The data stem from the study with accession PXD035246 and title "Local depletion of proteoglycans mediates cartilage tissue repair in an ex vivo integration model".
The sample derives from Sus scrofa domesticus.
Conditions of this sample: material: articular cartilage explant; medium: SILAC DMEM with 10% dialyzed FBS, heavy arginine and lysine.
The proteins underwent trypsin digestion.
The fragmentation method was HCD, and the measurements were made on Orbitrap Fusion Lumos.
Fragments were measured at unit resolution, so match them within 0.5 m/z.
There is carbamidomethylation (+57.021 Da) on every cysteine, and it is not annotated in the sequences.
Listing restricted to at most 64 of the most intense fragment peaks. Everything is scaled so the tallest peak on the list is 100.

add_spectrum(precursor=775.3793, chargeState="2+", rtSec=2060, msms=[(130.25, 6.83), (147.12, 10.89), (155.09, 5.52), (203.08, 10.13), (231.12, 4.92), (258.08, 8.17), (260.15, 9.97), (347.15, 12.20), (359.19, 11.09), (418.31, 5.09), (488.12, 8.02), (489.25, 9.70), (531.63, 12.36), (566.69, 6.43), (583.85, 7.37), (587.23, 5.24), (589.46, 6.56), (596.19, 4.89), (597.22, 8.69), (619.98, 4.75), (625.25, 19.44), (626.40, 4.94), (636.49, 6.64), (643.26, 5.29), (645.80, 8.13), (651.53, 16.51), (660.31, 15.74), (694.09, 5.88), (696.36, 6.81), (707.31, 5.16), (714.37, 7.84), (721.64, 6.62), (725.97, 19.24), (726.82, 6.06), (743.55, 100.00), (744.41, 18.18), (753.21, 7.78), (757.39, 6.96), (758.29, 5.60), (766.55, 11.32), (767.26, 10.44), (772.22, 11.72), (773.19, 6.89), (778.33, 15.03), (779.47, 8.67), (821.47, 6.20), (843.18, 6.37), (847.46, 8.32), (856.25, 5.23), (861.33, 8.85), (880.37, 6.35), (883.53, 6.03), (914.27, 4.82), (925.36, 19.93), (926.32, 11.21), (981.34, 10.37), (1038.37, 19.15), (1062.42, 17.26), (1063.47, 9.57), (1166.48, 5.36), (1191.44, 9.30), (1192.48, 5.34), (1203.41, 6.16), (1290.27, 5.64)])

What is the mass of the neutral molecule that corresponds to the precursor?
Computed: 1548.744 Da. Method: (m/z − 1.00728) × 2.

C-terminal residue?
The residue is lysine (K).

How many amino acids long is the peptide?
The peptide is 14 residues long.

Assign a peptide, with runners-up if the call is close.
VMQEHFAAM[Oxidation]AASLK (99%)

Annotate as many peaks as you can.
- 147.12: y1
- 203.08: a2
- 231.12: b2
- 260.15: y2
- 347.15: y3
- 359.19: b3
- 418.31: y4
- 488.12: b4
- 489.25: y5
- 531.63: y10^2 or b9^2
- 566.69: b10^2
- 587.23: y11-H2O^2
- 596.19: y11^2
- 597.22: a5
- 625.25: b5
- 626.40: b5 M+1
- 645.80: b12^2
- 660.31: y12^2
- 707.31: y7
- 725.97: y13^2
- 766.55: p-H2O^2
- 767.26: p-NH3^2
- 772.22: b6
- 773.19: b6 M+1
- 778.33: y8
- 779.47: y8 M+1
- 843.18: b7
- 914.27: b8
- 925.36: y9
- 926.32: y9 M+1
- 1062.42: y10
- 1063.47: y10 M+1
- 1191.44: y11
- 1192.48: y11 M+1
- 1203.41: b11

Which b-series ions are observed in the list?
b2, b3, b4, b5, b6, b7, b8, b10, b11 and b12.

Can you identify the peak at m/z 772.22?
The peak at m/z 772.22 belongs to b6, i.e. the first 6 residues (VMQEHF), charge 1+.

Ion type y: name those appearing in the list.
y1, y2, y3, y4, y5, y7, y8, y9, y10, y11, y12 and y13.

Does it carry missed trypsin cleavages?
Zero.